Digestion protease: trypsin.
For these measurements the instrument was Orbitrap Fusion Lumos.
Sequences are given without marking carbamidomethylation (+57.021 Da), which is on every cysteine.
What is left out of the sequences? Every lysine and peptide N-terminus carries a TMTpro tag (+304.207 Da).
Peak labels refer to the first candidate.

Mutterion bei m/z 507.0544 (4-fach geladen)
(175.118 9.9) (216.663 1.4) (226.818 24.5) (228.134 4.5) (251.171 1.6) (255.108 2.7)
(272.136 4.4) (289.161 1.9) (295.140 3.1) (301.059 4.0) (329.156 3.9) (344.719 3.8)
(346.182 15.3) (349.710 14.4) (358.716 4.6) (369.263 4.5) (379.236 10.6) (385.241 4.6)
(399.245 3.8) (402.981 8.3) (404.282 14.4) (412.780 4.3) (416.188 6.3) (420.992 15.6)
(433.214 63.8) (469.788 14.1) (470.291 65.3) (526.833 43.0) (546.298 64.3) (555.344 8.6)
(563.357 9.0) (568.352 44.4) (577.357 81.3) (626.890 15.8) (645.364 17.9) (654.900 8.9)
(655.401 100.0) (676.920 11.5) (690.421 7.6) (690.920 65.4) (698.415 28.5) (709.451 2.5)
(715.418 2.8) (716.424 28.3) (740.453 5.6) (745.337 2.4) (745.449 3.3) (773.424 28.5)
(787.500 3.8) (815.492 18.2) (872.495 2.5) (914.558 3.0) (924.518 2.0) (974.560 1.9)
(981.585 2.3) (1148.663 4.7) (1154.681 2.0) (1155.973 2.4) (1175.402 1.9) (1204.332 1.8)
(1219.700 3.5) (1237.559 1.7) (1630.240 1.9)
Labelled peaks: {"175.118": "y1 +R", "289.161": "y2 +N", "346.182": "y3 +G", "433.214": "y4 +S", "546.298": "y5 +L", "645.364": "y6 +V", "773.424": "y8 +GA", "872.495": "y9 +V", "369.263": "b1^2 +K", "412.780": "b2^2 +S", "470.291": "b3^2 +D", "526.833": "b4^2 +L", "577.357": "b5^2 +T", "626.890": "b6^2 +V", "655.401": "b7^2 +G", "690.920": "b8^2 +A", "740.453": "b9^2 +V", "272.136": "y2-NH3", "329.156": "y3-NH3", "416.188": "y4-NH3", "568.352": "b5-H2O^2", "228.134": "internal-VGA"}
Top hit: KSDLTVGAVLSGNR
Est. probability: 0.99
PTMs: only the fixed ones; Molecular formula: C75[13C]14H155N21[15N]4O27; Calculated mass: 2024.1875 Da; Precursor neutral mass: 2024.188 Da; Order not fixed by the main ion series: none